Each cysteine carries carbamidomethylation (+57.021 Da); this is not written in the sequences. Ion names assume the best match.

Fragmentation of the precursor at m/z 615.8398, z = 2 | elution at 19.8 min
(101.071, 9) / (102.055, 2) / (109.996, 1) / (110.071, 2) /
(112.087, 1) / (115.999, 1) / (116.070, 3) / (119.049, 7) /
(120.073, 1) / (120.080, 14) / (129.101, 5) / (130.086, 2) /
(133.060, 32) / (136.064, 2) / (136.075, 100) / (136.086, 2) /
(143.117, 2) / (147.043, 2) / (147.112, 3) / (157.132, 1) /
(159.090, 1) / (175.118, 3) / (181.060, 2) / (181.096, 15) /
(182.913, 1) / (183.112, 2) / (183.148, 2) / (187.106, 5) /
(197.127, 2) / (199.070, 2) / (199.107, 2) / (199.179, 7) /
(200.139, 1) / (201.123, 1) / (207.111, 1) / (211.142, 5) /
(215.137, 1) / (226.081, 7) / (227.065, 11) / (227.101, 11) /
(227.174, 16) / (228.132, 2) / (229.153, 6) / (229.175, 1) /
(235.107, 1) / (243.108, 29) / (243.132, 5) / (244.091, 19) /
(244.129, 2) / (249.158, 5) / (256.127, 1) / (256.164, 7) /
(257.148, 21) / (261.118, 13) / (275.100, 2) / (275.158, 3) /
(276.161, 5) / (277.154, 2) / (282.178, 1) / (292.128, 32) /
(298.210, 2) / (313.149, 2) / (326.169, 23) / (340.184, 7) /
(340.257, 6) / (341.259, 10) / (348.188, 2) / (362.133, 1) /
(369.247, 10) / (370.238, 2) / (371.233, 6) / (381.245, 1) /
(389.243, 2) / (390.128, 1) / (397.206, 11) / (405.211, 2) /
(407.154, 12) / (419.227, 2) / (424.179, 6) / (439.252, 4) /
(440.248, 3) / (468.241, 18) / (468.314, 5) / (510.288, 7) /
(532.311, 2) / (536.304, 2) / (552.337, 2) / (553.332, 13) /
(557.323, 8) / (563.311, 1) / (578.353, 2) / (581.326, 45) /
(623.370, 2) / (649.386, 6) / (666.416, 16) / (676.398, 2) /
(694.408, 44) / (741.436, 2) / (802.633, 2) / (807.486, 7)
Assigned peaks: 101.071 (imm. Q); 102.055 (imm. E); 133.060 (y(1)); 136.075 (imm. Y); 183.148 (a(2)); 199.107 (int(PE-CO)); 199.179 (int(LI-CO)); 211.142 (b(2)); 227.101 (int(PE)); 227.174 (int(LI)); 243.108 (y(2)-H2O); 244.091 (y(2)-NH3); 249.158 (int(IY-CO)); 256.164 (int(AAL)); 261.118 (y(2)); 277.154 (int(IY)); 292.128 (int(YQ)); 298.210 (int(ALI)); 326.169 (int(PEV)); 340.184 (b(3)); 369.247 (int(AALI)); 397.206 (int(PEVA)); 405.211 (int(IYQ)); 407.154 (y(3)-NH3); 424.179 (y(3)); 439.252 (b(4)); 468.241 (int(PEVAA)); 510.288 (b(5)); 553.332 (a(6)); 563.311 (b(6)-H2O); 581.326 (b(6)); 666.416 (a(7)); 676.398 (b(7)-H2O); 694.408 (b(7)); 807.486 (b(8))
Possible peptides:
1. LPEVAALIYQN (secure)
Modified residues: none | Chemical formula: C57H91N13O17 | Theoretical neutral mass: 1229.6656 Da | Bonds covered: 9 of 10 | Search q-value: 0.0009 | Neutral mass: 1229.665 Da | Cleavage: one end was not made by the enzyme | Order not shown by the fragments: L1-P2

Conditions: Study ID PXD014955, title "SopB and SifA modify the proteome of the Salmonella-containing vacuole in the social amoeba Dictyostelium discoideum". The study covers Dictyostelium discoideum and Salmonella enterica subsp. enterica serovar Typhimurium str. 14028S. Vacuole-enriched fractions run on NuPAGE 4-12% gel, each lane cut into 10 slices, reduced, alkylated, in-gel trypsin digestion, C18 desalting; nano-LC (EASY-nLC 1000, 15 cm C18, 30 min gradient) on Q Exactive Plus, DDA top-10 HCD. Peptides were produced with trypsin as the protease. Fragmentation type: HCD.